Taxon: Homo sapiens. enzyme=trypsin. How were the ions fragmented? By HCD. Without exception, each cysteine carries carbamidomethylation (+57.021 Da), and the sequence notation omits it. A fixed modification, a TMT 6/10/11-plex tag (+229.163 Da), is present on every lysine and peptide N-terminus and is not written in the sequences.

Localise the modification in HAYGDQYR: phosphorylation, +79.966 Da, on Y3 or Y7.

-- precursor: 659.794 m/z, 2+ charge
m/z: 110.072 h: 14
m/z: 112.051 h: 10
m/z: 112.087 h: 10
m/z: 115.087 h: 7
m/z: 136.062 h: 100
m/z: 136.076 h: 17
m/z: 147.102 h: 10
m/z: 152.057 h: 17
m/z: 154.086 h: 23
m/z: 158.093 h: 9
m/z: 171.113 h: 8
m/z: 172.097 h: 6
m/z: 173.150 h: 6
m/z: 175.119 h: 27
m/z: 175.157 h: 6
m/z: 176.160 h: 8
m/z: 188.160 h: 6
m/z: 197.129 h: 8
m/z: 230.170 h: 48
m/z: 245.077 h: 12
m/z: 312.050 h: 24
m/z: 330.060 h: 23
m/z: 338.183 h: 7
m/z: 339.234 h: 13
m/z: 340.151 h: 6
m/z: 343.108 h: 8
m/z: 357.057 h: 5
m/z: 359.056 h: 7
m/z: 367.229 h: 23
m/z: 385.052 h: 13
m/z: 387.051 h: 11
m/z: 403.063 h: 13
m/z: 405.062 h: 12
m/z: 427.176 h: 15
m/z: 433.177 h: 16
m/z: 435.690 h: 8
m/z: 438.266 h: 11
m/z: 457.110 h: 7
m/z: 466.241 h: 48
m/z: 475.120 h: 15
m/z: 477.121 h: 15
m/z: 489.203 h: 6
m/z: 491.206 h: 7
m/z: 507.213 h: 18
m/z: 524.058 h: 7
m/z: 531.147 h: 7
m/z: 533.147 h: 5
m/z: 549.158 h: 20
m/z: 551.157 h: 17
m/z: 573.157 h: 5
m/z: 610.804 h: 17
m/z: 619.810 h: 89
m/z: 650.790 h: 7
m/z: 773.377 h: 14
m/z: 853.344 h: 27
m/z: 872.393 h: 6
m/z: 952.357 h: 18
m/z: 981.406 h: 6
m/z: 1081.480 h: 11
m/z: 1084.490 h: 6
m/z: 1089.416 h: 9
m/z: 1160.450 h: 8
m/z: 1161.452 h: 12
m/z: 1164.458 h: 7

Y3 accounts for b5 2+ at 427.176, y3 at 466.241 and b5 at 853.344, which Y7 cannot do. The answer is Y3, corresponding to HAY[Phospho]GDQYR.

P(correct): 0.99
Assigned peaks: 110.072 -> imm. H | 112.087 -> imm. R-NH3 | 136.076 -> imm. Y | 158.093 -> y1-NH3 | 175.119 -> y1 | 230.170 -> whole tag | 338.183 -> y2 | 339.234 -> a1 | 367.229 -> b1 | 427.176 -> b5 2+ | 438.266 -> b2 | 466.241 -> y3 | 491.206 -> b6 2+ | 610.804 -> precursor-H3PO4 2+ | 650.790 -> precursor-H2O 2+ | 853.344 -> b5 | 952.357 -> y7 | 981.406 -> b6